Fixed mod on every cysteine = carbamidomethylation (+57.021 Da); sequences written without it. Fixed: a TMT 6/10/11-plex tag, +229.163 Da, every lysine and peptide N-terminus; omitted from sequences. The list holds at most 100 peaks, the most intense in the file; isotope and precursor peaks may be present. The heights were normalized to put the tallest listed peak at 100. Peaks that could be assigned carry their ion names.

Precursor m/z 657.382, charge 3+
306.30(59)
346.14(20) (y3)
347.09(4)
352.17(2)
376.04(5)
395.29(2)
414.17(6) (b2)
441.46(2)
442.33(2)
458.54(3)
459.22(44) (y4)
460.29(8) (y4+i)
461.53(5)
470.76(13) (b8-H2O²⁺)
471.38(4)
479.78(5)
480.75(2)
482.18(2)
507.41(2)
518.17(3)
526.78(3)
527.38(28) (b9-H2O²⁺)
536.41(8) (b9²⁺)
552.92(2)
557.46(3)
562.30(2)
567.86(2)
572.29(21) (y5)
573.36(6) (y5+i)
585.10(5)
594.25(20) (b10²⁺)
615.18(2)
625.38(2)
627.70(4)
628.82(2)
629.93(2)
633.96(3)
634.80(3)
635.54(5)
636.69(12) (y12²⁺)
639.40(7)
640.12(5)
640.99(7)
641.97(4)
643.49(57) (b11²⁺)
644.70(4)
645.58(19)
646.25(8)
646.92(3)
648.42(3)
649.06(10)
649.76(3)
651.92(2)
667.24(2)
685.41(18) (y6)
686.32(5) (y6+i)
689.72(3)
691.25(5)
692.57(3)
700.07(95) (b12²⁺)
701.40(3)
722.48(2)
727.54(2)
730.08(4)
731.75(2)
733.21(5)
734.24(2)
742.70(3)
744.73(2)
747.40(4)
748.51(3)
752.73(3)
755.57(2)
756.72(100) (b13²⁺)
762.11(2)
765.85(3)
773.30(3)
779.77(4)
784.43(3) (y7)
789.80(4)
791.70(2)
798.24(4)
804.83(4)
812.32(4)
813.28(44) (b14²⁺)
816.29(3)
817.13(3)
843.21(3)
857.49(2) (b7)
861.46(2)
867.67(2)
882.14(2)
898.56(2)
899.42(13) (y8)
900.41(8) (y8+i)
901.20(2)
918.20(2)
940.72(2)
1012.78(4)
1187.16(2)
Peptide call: ALPGMGTTIDVILINGR
Match probability: 99%
Elemental formula: C84[13C]4H153N22[15N]O25S
Explained intensity: 62%
Observed mass: 1969.124 Da
Residues the ladder does not order: A1-L2, P3-M5, G6-T7, T8-I9, N15-R17

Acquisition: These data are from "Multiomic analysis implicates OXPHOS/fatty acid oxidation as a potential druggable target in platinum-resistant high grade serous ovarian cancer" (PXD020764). The analysed material came from Homo sapiens. Experimental condition: material: cells; health: high grade serous ovarian cancer; extract: acetyl-lysine peptide enrichment (acetylome); multiplexed conditions: cell line pairs (platinum-sensitive and resistant), carboplatin 8 h, 24 h or vehicle, plus bridge channel. Digest: trypsin. Instrument: Orbitrap Fusion, CID. Fragment m/z values are accurate only to about 0.5.